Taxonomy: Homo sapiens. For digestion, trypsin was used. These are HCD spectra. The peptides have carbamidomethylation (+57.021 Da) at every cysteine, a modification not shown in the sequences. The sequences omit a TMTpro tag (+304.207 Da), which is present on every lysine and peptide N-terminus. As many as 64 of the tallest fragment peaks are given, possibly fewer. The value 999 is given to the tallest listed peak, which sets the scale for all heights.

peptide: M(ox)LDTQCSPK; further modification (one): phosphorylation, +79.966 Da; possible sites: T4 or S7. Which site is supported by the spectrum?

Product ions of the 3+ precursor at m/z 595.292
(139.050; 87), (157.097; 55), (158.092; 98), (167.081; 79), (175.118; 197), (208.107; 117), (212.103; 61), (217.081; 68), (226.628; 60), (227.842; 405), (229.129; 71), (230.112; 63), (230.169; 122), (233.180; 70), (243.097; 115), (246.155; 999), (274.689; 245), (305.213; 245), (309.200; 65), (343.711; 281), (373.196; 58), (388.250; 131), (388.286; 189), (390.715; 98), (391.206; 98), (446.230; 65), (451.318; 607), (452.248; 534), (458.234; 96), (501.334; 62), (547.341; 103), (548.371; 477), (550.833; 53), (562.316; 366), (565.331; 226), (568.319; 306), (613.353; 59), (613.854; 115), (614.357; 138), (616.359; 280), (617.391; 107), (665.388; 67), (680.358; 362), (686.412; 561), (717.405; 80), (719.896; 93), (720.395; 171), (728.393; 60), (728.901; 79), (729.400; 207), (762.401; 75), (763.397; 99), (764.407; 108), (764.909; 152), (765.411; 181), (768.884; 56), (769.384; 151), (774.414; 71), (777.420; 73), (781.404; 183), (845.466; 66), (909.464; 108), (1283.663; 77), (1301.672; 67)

Looking at b4 at 781.404 and b5 at 909.464, the match is with S7, not with T4. The location is S7: M(ox)LDTQCS(ph)PK.

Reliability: near certain, 99%
Peak identities:
* 274.689 = y2 2+
* 305.213 = whole tag
* 309.200 = y3-H3PO4 2+
* 451.318 = y1
* 452.248 = b1
* 501.334 = b2-CH4SO
* 548.371 = y2
* 565.331 = b2
* 616.359 = b3-CH4SO
* 617.391 = y3-H3PO4
* 680.358 = b3
* 717.405 = b4-CH4SO
* 763.397 = b4-H2O
* 777.420 = y4-H3PO4
* 781.404 = b4
* 845.466 = b5-CH4SO
* 909.464 = b5